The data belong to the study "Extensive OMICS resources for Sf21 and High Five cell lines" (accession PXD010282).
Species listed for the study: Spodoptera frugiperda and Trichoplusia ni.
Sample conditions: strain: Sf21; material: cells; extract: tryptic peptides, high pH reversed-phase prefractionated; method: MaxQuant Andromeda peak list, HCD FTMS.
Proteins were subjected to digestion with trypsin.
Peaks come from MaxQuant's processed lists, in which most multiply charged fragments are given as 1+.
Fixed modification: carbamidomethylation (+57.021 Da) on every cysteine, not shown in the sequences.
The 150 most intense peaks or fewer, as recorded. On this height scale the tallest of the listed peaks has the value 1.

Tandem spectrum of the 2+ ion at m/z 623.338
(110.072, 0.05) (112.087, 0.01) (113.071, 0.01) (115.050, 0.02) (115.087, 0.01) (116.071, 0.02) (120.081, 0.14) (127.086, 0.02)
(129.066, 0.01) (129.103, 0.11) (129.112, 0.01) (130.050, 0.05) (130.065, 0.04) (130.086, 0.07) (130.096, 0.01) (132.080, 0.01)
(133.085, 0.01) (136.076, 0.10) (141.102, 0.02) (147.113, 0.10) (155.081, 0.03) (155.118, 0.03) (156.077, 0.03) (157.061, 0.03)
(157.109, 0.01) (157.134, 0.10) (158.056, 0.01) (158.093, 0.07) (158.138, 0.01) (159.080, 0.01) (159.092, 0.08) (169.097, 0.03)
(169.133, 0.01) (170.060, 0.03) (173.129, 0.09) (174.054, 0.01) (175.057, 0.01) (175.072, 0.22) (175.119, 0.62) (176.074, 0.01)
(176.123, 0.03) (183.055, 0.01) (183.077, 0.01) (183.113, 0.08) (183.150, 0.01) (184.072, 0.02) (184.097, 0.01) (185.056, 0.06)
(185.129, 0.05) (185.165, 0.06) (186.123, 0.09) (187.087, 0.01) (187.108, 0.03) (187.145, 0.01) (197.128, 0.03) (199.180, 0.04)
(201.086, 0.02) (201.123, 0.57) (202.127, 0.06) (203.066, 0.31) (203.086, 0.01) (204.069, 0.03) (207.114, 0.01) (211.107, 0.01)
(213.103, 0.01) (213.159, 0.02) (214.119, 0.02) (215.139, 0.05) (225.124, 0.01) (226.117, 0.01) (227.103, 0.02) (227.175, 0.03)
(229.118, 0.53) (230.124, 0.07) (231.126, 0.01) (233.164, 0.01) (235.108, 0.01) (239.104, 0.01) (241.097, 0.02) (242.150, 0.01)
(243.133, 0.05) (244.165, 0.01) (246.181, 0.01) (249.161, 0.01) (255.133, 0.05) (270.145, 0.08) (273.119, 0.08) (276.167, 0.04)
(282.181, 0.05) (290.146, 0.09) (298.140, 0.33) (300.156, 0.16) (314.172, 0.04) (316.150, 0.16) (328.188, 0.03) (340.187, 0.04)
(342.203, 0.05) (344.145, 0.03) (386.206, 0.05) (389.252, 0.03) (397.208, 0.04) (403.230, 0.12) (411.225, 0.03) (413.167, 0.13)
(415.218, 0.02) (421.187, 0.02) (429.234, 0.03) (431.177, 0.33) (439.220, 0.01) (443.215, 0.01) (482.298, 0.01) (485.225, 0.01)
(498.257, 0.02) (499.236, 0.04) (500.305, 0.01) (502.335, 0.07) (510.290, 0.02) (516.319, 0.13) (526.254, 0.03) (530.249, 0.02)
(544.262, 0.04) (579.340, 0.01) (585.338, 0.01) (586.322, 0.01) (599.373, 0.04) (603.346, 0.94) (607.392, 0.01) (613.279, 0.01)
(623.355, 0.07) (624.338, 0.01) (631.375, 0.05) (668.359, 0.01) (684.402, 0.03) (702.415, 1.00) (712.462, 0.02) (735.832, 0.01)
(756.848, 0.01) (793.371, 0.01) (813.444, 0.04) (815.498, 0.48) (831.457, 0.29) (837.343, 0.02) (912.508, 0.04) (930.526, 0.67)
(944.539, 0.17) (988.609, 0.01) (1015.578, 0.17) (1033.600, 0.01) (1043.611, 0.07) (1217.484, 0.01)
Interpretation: DSLDLVSLIDR (99%)
Molecular formula: C53H92N14O20
Calculated mass: 1244.6612 Da
Cleavages seen: 9 of 10
Precursor neutral mass: 1244.661 Da
Residues whose order the peaks leave open: D1-S2
Annotated peaks: imm(R-NH3) at 112.087, imm(R) at 129.112, y1-H2O at 157.109, y1-NH3 at 158.093, int(VS-H2O) at 169.097, int(SL-CO) at 173.129, a2 at 175.072, y1 at 175.119, a2 M+1 at 176.074, y1 M+1 at 176.123, int(SL-H2O) at 183.113, b2-H2O at 185.056, int(LV-CO) at 185.165, int(VS) at 187.108, int(LI-CO) at 199.180, int(SL) at 201.123, int(SL) M+1 at 202.127, b2 at 203.066, b2 M+1 at 204.069, int(LV) at 213.159, int(LI) at 227.175, int(LD) at 229.118, int(LD) M+1 at 230.124, int(LD) M+2 at 231.126, y2-NH3 at 273.119, y2 at 290.146, b3-H2O at 298.140, b3 at 316.150, int(DLV) at 328.188, int(LDL) at 342.203, y3-NH3 at 386.206, y3 at 403.230, b4-H2O at 413.167, int(DLVS) at 415.218, int(SLDL) at 429.234, b4 at 431.177, y4 at 516.319, b5-H2O at 526.254, b5 at 544.262, y5-H2O at 585.338, y5-NH3 at 586.322, y5 at 603.346, y6-H2O at 684.402, y6 at 702.415, y7 at 815.498, y8-H2O at 912.508, y8 at 930.526, y9 at 1043.611